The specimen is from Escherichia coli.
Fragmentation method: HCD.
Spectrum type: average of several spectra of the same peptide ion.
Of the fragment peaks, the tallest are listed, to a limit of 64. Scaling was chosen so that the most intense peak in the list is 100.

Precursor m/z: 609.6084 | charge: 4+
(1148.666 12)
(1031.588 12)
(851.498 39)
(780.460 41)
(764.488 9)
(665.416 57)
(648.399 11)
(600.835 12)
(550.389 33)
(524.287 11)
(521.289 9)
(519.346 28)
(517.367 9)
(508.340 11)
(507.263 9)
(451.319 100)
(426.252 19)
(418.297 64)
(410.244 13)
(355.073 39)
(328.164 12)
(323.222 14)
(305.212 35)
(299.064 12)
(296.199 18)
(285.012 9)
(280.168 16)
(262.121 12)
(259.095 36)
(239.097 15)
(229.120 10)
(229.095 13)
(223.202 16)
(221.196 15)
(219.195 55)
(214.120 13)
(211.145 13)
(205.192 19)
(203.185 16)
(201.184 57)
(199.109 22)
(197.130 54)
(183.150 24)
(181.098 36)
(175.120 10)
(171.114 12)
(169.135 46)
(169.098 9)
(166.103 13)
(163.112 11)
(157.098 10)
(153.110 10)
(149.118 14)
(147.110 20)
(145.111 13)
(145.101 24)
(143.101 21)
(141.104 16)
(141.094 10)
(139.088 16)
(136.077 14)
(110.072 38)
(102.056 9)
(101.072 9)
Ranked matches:
1. [+304.2054]-ITFNAPTVPVVNNVDVK[+304.2054] - secure
Formula: C97[13C]14H183N27[15N]2O31
Monoisotopic mass: 2434.4045 Da
Share of listed intensity explained: 35%
Residues the ladder does not order: F3-N4, P6-V8, P9-N13
Peak assignments:
451.319: y1+
550.389: y2+
665.416: y3+
764.488: y4+
418.297: b1+
519.346: b2+
780.460: b4+
851.498: b5+
1148.666: b8+
648.399: b3-H2O+
1031.588: b7-H2O+
296.199: internal VPV
328.164: internal VNN
410.244: internal PVVN
524.287: internal PVVNN
305.212: cleaved tag